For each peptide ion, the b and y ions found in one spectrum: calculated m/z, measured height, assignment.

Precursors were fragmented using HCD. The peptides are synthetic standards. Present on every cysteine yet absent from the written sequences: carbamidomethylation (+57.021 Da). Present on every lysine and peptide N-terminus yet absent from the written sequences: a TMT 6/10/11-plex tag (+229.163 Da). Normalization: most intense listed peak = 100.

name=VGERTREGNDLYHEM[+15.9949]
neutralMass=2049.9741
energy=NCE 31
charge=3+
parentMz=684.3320
> 166.053:10 "y1+"
> 295.096:7 "y2+"
> 432.155:14 "y3+"
> 464.780:7 "b6++"
> 515.303:7 "b3+"
> 529.301:3 "b7++"
> 614.833:7 "b9++"
> 672.347:100 "b10++"
> 708.302:21 "y5+"
> 728.889:10 "b11++"
> 810.421:34 "b12++"
> 878.950:21 "b13++"
> 943.471:3 "b14++"

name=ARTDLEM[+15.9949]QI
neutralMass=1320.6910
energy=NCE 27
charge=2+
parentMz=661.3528
> 337.195:29 "b4++"
> 407.196:14 "y3+"
> 458.258:43 "b6++"
> 531.776:29 "b7++"
> 595.805:100 "b8++"
> 649.323:14 "y5+"
> 673.383:43 "b4+"
> 915.510:14 "b6+"

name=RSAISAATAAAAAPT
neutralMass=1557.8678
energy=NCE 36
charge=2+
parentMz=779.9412
> 217.118:68 "y2+"
> 288.155:6 "y3+"
> 443.769:6 "b7++"
> 494.293:21 "b8++"
> 529.811:53 "b9++"
> 565.330:100 "b10++"
> 600.849:81 "b11++"
> 636.367:36 "b12++"
> 657.424:1 "b4+"
> 671.886:8 "b13++"
> 815.494:2 "b6+"
> 886.531:3 "b7+"
> 987.578:3 "b8+"
> 1058.616:4 "b9+"
> 1129.653:5 "b10+"
> 1200.690:5 "b11+"
> 1271.727:9 "b12+"
> 1342.764:12 "b13+"

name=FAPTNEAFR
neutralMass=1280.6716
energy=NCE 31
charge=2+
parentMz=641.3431
> 175.119:56 "y1+"
> 377.239:50 "b1+"
> 393.224:44 "y3+"
> 448.276:69 "b2+"
> 522.267:4 "y4+"
> 545.328:5 "b3+"
> 636.310:6 "y5+"
> 646.376:17 "b4+"
> 737.358:4 "y6+"
> 760.419:32 "b5+"
> 834.410:100 "y7+"
> 889.462:53 "b6+"
> 905.448:85 "y8+"
> 960.499:54 "b7+"
> 1107.567:34 "b8+"

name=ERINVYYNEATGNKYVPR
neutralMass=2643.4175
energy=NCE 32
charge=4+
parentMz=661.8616
> 175.119:40 "y1+"
> 186.124:3 "y3++"
> 258.161:35 "b2++"
> 272.172:74 "y2+"
> 314.703:3 "b3++"
> 359.213:7 "b1+"
> 371.240:14 "y3+"
> 371.724:32 "b4++"
> 421.258:29 "b5++"
> 446.284:11 "y5++"
> 502.790:61 "b6++"
> 503.306:37 "y6++"
> 515.314:2 "b2+"
> 531.817:33 "y7++"
> 534.303:12 "y4+"
> 547.625:2 "y12+++"
> 582.340:44 "y8++"
> 584.322:45 "b7++"
> 601.979:1 "y13+++"
> 617.859:100 "y9++"
> 628.398:1 "b3+"
> 641.343:44 "b8++"
> 682.380:24 "y10++"
> 704.381:24 "b14+++"
> 705.864:51 "b9++"
> 739.402:44 "y11++"
> 741.383:20 "b10++"
> 758.735:22 "b15+++"
> 762.745:4 "y17+++"
> 791.758:24 "b16+++"
> 791.907:5 "b11++"
> 820.418:5 "b12++"
> 820.933:42 "y12++"
> 824.109:12 "b17+++"
> 841.509:4 "b5+"
> 877.439:3 "b13++"
> 902.465:18 "y13++"
> 951.999:4 "y14++"
> 1004.573:1 "b6+"
> 1009.021:1 "y15++"

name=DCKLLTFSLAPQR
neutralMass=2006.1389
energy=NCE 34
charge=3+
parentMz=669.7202
> 175.119:79 "y1+"
> 345.197:41 "b1+"
> 400.230:34 "y3+"
> 431.746:31 "b3++"
> 471.267:21 "y4+"
> 488.289:62 "b4++"
> 505.228:8 "b2+"
> 544.831:100 "b5++"
> 573.338:8 "y10++"
> 584.352:16 "y5+"
> 595.354:58 "b6++"
> 668.889:40 "b7++"
> 671.383:42 "y6+"
> 712.405:65 "b8++"
> 751.966:7 "y11++"
> 768.947:40 "b9++"
> 804.465:61 "b10++"
> 818.452:32 "y7+"
> 831.982:20 "y12++"
> 917.021:14 "b12++"
> 919.500:47 "y8+"
> 1032.584:18 "y9+"
> 1145.668:5 "y10+"

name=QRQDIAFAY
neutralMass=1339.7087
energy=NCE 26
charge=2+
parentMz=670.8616
> 182.081:9 "y1+"
> 253.118:12 "y2+"
> 358.229:1 "b1+"
> 379.211:39 "b4++"
> 400.187:2 "y3+"
> 435.753:11 "b5++"
> 471.272:29 "b6++"
> 514.330:2 "b2+"
> 544.806:81 "b7++"
> 580.325:100 "b8++"
> 584.308:2 "y5+"
> 757.415:11 "b4+"
> 870.500:7 "b5+"
> 941.537:21 "b6+"
> 983.495:2 "y8+"
> 1088.605:14 "b7+"
> 1159.642:7 "b8+"

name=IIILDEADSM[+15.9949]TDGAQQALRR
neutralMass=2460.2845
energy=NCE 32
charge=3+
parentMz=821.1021
> 175.119:13 "y1+"
> 343.254:17 "b1+"
> 421.751:1 "y7++"
> 450.262:100 "y8++"
> 456.338:13 "b2+"
> 507.776:7 "y9++"
> 558.299:3 "y10++"
> 569.422:13 "b3+"
> 675.333:28 "y12++"
> 682.506:8 "b4+"
> 768.365:3 "y14++"
> 797.533:20 "b5+"
> 832.886:8 "y15++"
> 890.400:1 "y16++"
> 899.517:4 "y8+"
> 926.576:6 "b6+"
> 946.942:3 "y17++"
> 997.613:3 "b7+"
> 1003.484:1 "y18++"
> 1060.026:4 "y19++"
> 1112.640:15 "b8+"
> 1144.094:3 "b19++"
> 1199.672:3 "b9+"
> 1562.782:1 "b12+"

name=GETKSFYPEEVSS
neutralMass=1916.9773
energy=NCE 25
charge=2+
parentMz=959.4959
> 193.082:1 "y2+"
> 416.234:5 "b2+"
> 421.193:1 "y4+"
> 517.282:1 "b3+"
> 554.824:6 "b6++"
> 636.355:36 "b7++"
> 647.288:26 "y6+"
> 684.882:3 "b8++"
> 749.403:20 "b9++"
> 810.352:6 "y7+"
> 813.924:69 "b10++"
> 863.459:100 "b11++"
> 874.540:3 "b4+"
> 906.975:52 "b12++"
> 1108.640:6 "b6+"
> 1271.704:14 "b7+"